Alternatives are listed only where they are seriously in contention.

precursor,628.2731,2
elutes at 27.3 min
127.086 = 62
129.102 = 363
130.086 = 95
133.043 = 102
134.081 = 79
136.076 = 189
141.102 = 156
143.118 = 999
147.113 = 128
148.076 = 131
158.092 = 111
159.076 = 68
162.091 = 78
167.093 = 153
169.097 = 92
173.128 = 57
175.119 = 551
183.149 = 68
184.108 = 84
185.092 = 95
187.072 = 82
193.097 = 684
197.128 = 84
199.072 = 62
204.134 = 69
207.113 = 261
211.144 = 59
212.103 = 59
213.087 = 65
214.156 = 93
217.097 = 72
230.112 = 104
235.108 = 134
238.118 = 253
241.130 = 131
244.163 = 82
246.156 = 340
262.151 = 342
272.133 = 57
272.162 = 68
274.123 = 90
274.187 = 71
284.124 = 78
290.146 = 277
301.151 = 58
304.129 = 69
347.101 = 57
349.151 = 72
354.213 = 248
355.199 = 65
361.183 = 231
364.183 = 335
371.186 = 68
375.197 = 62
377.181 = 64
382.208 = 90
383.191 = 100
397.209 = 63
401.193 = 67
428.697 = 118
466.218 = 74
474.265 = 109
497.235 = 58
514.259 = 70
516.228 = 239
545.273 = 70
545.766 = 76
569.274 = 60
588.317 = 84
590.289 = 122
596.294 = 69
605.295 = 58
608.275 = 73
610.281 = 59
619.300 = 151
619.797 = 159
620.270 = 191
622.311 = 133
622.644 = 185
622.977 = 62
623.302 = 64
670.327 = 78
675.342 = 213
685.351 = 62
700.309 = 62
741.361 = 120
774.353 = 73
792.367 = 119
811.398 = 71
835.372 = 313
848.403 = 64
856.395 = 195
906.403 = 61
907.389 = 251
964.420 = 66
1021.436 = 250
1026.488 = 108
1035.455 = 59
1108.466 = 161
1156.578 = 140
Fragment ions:
* 133.043 = C(cam) immonium
* 158.092 = y1-NH3
* 175.119 = y1
* 207.113 = a2
* 217.097 = b2-H2O
* 235.108 = b2
* 272.133 = y2-H2O
* 290.146 = y2
* 347.101 = int(GEC[+57.0215])
* 361.183 = y3
* 474.265 = y4
* 675.342 = y6
* 835.372 = y7
* 964.420 = y8
* 1021.436 = y9
* 1108.466 = y10
Peptide candidates:
1. FSGEC[+57.0215]SNLADR: 0.99
Chemical formula: C50H78N16O20S
Calculated mass: 1254.5299 Da
Share of listed intensity explained: 22%
Backbone bonds with an ion: 9 of 10
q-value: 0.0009
Protein: Beta-crystallin B1 (CRYBB1, P53674)
Protein's organism: Homo sapiens

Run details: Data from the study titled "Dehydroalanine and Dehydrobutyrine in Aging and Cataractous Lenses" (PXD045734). The biological source of the sample is Homo sapiens. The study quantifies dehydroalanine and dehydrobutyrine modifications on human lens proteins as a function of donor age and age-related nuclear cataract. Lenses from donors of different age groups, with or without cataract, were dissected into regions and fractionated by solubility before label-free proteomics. Sample details: material: lens fiber cells; extract: urea-insoluble fraction; lens region: inner nucleus. Digest: trypsin. The instrument was Q Exactive, and the fragmentation method was HCD.